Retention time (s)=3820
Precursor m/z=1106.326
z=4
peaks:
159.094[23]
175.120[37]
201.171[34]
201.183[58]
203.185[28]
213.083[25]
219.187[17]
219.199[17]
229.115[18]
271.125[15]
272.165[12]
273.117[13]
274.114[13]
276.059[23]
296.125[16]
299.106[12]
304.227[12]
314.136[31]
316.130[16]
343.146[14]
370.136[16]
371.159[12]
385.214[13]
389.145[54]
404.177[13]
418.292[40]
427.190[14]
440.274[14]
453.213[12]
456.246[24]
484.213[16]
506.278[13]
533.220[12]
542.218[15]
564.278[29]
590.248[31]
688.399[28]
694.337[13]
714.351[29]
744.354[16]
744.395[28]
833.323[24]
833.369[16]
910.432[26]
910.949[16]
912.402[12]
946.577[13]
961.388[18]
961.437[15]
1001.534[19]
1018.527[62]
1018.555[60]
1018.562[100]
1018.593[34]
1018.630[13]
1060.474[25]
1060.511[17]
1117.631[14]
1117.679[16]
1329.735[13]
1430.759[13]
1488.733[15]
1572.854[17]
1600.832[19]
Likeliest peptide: (+304.21)-IMRPTDVPDTGLLC(+57.02)DLLWSDPDK(+304.21)DVQGWGENDR
Assignment confidence: 90%
Formula: C178[13C]14H301N51[15N]2O62S2
Calculated mass: 4421.1881 Da
Share of listed intensity explained: 36%
Bonds covered: 11 of 32
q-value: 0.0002
Observed mass: 4421.275 Da
Residues whose order the peaks leave open: M2-D6, P8-D9, L12-D20, P21-D24, V25-Q26, G27-W28, G29-D32
Assigned peaks: 1018.562 (b6); 389.145 (int LC(+57.02)D); 418.292 (b1); 175.120 (y1); 314.136 (int PTD); 590.248 (y5); 688.399 (b3-NH3); 744.395 (b11++); 910.432 (y13++); 1060.474 (y9); 159.094 (W immonium); 1001.534 (b6-NH3); 296.125 (int PTD-H2O); 833.369 (y7); 1117.631 (b7); 273.117 (y2-NH3); 1329.735 (b9); 1430.759 (b10)

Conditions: Sample source (organism): Rattus norvegicus. Recorded for this sample: strain: Sprague-Dawley; material: whole brain tissue; time: 24 h after surgery; mixed groups: cecal ligation and puncture sepsis and sham surgery. The peptides result from digestion with trypsin. For these measurements the instrument was TripleTOF 5600.